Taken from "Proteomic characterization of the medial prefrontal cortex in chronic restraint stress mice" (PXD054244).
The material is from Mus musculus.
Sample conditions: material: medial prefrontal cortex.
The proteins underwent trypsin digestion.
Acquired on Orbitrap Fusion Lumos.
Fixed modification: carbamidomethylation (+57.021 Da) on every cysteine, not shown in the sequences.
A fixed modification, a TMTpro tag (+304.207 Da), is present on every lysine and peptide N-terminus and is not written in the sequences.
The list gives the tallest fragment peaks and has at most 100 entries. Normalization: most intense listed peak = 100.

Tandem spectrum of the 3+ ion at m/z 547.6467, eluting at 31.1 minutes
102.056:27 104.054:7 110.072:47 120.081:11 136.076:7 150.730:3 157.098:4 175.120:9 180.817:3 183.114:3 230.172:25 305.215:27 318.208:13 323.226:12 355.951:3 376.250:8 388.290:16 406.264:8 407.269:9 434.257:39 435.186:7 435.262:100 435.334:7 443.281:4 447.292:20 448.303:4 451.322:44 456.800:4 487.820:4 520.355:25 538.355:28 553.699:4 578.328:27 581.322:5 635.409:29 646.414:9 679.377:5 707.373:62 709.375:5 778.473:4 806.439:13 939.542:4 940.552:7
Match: AAMEVEAPSK, 0.99
Mods: only the fixed ones
Cleavages seen: 8 of 9
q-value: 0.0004
Order taken from the database: E6-A7
Peak identities: b4 707.373, y1 451.322, y3 635.409, y2 538.355, intact tag 305.215, imm E 102.056, b3 578.328, b2 447.292, y3^2 318.208, b5 806.439, b1 376.250, imm M 104.054, a4 679.377